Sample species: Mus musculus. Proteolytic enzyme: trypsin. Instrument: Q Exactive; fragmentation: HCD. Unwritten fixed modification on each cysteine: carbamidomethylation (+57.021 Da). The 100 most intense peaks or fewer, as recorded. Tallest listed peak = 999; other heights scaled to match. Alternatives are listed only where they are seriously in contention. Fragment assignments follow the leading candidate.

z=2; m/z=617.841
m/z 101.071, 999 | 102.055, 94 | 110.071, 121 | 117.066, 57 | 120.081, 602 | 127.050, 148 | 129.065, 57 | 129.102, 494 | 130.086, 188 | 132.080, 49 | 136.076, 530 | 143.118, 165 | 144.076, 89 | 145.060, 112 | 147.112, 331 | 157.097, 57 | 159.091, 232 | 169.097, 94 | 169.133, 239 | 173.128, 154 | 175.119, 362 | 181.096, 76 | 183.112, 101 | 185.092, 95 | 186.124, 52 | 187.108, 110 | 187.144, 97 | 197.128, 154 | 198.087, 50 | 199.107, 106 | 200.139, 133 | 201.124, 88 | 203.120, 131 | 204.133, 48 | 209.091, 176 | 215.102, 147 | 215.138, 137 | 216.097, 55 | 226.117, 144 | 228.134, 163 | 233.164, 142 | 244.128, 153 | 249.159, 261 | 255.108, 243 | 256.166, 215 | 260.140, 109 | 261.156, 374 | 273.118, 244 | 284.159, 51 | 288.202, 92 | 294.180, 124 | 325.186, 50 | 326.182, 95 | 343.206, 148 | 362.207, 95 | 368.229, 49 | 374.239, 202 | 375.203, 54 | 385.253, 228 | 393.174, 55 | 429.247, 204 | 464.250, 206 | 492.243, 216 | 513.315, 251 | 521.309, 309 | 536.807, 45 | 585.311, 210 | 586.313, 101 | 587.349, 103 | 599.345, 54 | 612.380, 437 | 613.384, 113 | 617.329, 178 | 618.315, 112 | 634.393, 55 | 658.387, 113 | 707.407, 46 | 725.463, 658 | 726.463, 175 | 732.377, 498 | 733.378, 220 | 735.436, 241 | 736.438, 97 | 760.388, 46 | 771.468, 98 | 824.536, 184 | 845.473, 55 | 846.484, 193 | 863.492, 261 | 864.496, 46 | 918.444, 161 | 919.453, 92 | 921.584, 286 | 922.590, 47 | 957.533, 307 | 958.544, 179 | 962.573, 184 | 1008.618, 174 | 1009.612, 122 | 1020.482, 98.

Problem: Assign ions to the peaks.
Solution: 101.071 is imm Q, 117.066 is a2, 120.081 is imm F, 127.050 is b2-H2O, 129.102 is y1-H2O, 130.086 is y1-NH3, 145.060 is b2, 147.112 is y1, 244.128 is y2-NH3, 255.108 is b3-H2O, 261.156 is y2, 273.118 is b3, 362.207 is int(TIF), 368.229 is y6++, 374.239 is y3, 375.203 is int(FLN), 521.309 is y4, 536.807 is y9-H2O++, 634.393 is y5, 735.436 is y6, 736.438 is y6 isotope, 846.484 is y7-NH3, 863.492 is y7, 864.496 is y7 isotope, 962.573 is y8

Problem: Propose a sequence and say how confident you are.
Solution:
1. GSQVQTIFLNK | near certain, 99%